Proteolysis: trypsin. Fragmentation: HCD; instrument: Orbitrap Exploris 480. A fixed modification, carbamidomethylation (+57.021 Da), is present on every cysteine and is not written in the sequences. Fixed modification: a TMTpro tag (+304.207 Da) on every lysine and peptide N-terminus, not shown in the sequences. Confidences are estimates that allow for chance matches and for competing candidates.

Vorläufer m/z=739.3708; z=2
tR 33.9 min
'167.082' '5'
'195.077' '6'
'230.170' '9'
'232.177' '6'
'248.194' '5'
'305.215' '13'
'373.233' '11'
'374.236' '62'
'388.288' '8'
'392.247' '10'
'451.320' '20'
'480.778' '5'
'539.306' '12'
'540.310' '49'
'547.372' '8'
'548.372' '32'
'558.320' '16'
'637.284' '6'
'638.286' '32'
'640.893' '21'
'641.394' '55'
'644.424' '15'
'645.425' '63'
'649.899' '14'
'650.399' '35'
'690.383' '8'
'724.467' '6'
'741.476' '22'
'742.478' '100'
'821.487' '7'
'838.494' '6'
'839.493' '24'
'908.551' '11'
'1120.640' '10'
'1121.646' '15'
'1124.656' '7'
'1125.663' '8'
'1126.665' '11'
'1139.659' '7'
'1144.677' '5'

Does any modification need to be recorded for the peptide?
Yes. Modification entry: phosphorylation on S1 and phosphorylation on S3.

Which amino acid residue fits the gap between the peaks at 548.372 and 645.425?
Between the peaks lies a gap of 97.053, matching proline (P), for which the residue mass is 97.053.

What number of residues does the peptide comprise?
7 amino acid residues.

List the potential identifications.
S[+79.9663]PS[+79.9663]PPPK
Probability correct: 99%
Runners-up: none

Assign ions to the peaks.
mz,ion
451.320,y(1)
548.372,y(2)
645.425,y(3)
742.478,y(4)
724.467,y(4)-H2O
908.551,y(6)-H3PO4
638.286,b(3)-H3PO4
690.383,p-H3PO4(2+)
305.215,cleaved tag

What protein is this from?
Serine/arginine repetitive matrix protein 1 (SRRM1, Q8IYB3), residues 605 to 611 (other genes whose proteins hold it: 1).

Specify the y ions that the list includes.
y1, y2, y3 and y4.

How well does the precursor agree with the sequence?
The calculated m/z is 739.3711, so the error is -0.4 ppm.

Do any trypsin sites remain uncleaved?
Count: 0.